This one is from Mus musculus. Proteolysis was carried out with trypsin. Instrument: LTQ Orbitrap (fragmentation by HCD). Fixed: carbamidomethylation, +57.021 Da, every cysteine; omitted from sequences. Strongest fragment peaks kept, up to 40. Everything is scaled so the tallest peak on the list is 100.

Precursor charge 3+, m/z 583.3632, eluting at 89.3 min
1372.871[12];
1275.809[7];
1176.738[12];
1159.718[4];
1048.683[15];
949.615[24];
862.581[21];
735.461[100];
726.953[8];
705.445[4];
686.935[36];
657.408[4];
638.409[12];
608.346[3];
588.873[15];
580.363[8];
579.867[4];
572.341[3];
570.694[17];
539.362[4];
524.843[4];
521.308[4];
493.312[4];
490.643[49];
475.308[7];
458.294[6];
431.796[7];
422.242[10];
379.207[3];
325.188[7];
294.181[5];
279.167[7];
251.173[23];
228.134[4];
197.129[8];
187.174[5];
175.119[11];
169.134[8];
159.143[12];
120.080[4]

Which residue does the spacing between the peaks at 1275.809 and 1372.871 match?
The residue mass of proline (P) is 97.053, which matches the gap of 97.062.

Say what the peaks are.
175.119	y1
379.207	y3
539.362	y4
862.581	y7
431.796	y7 2+
949.615	y8
475.308	y8 2+
1048.683	y9
524.843	y9 2+
1176.738	y10
588.873	y10 2+
1275.809	y11
638.409	y11 2+
1372.871	y12
686.935	y12 2+
458.294	y12 3+
735.461	y13 2+
490.643	y13 3+
279.167	b2
572.341	b5
1159.718	y10-NH3
579.867	y10-H2O 2+
580.363	y10-NH3 2+
726.953	y13-NH3 2+
251.173	a2
169.134	VP-CO internal
197.129	VP internal
228.134	VQ internal
294.181	VPP internal
325.188	PVQ internal
422.242	PPVQ internal
521.308	PPVQV internal
120.080	imm. F

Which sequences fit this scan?
  (me2+4)-M(ox)VPPVQVSPLIK(me2+4)FGR [high, 90%]